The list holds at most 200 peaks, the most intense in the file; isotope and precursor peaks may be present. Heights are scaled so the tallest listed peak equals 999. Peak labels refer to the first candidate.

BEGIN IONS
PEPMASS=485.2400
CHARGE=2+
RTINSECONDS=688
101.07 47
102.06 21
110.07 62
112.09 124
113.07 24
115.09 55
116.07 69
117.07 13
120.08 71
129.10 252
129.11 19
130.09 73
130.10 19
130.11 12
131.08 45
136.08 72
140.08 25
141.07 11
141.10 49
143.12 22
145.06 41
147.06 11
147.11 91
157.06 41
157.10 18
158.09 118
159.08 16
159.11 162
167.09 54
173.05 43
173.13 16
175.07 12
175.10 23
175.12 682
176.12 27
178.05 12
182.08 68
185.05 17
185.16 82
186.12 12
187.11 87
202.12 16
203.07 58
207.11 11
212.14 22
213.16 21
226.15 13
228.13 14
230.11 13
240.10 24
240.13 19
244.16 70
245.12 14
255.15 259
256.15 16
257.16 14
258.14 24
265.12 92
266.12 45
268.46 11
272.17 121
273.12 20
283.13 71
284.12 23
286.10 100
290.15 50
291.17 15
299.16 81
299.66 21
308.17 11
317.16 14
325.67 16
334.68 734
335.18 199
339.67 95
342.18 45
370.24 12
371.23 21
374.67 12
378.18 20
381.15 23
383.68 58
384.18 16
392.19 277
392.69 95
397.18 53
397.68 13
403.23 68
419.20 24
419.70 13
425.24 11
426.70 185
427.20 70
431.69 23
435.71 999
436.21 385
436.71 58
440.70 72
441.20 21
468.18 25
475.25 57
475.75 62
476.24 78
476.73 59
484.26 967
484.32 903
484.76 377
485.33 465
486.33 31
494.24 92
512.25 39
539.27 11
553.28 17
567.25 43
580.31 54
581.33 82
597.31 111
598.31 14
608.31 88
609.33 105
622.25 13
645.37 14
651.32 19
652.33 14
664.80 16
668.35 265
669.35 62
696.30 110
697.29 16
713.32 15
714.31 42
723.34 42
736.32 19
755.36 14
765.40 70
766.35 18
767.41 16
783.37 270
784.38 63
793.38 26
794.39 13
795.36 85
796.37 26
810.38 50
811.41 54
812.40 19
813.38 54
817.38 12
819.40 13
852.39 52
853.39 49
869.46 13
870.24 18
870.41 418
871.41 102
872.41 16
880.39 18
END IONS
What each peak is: 175.12 y1; 290.15 y2; 403.23 y3; 597.31 y4; 299.16 y4(2+); 668.35 y5; 334.68 y5(2+); 783.37 y6; 392.19 y6(2+); 870.41 y7; 435.71 y7(2+); 187.11 b2; 567.25 b5; 795.36 b7; 158.09 y1-NH3; 273.12 y2-NH3; 651.32 y5-NH3; 325.67 y5-H2O(2+); 766.35 y6-NH3; 383.68 y6-NH3(2+); 852.39 y7-H2O; 426.70 y7-H2O(2+); 284.12 b3-H2O; 159.11 a2; 476.24 precursor-H2O(2+); 175.07 int(SD-CO); 185.05 int(SD-H2O); 203.07 int(SD); 266.12 int(AH(+57.02)); 308.17 int(H(+57.02)L); 381.15 int(DAH(+57.02)); 468.18 int(SDAH(+57.02)); 494.24 int(DAH(+57.02)L); 110.07 immonium H; 112.09 immonium R-NH3; 176.12 y1 iso1; 299.66 y4(2+) iso1; 335.18 y5(2+) iso1; 384.18 y6-NH3(2+) iso1; 392.69 y6(2+) iso1; 427.20 y7-H2O(2+) iso1; 436.21 y7(2+) iso1; 436.71 y7(2+) iso2; 476.73 precursor-H2O(2+) iso1; 598.31 y4 iso1; 669.35 y5 iso1; 784.38 y6 iso1; 796.37 b7 iso1; 853.39 y7-H2O iso1; 871.41 y7 iso1; 872.41 y7 iso2
Leading candidate: VSDAH(+57.02)LDR
Conf.: very likely
Mods: carbamidomethylation on H5
Elemental formula: C39H64N14O15
Calculated monoisotopic mass: 968.4676 Da
Mass error: -2.2 ppm
Bond coverage: 7 of 7
Precursor neutral mass: 968.465 Da

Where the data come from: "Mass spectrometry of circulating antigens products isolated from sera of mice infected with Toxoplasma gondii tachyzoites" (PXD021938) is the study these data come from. Sample details: organism: Mus musculus infected with Toxoplasma gondii; material: serum; treatment: infection with T. gondii RH tachyzoites; time: 60 h post-infection; extract: immunoprecipitation with anti-ESA mouse serum, SDS-PAGE. Protease used: trypsin. Instrument for these spectra: Q Exactive HF.